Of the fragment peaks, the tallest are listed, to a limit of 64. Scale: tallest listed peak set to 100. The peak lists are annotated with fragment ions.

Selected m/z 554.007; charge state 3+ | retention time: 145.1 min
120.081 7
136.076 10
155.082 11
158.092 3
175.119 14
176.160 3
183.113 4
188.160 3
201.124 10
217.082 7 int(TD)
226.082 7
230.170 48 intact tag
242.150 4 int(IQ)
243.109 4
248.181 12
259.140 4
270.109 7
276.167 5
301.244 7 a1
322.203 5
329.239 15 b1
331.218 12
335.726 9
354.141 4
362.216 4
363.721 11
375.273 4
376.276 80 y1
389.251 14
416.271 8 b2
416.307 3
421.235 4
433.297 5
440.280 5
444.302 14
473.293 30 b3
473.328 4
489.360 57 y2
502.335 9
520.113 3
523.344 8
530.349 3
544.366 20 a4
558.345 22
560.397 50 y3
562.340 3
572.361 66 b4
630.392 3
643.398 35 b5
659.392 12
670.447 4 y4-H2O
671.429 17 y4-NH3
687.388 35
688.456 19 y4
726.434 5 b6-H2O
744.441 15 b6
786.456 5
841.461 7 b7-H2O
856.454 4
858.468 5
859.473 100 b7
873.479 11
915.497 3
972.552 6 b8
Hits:
1. (+229.16)-VSGVATDIQALK(+229.16)	0.99
Modifications: a TMT 6/10/11-plex tag on the N-terminus and a TMT 6/10/11-plex tag on K12 | Elemental formula: C68[13C]8H132N16[15N]2O22 | Explained intensity: 65% | From protein: Breakpoint cluster region protein (BCR, P11274) | Location: 1091-1102 | Protein's organism: Homo sapiens | Residues whose order the peaks leave open: none

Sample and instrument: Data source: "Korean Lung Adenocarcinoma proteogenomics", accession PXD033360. Sample origin: Homo sapiens. Sample conditions: material: lung tissue; clinical group: never-smoker lung adenocarcinoma without EGFR or ALK alteration; extract: tryptic peptides, high-pH reversed-phase fraction, global proteome; fraction: 6. Enzymatic digestion was performed using trypsin. Instrument: Q Exactive, HCD.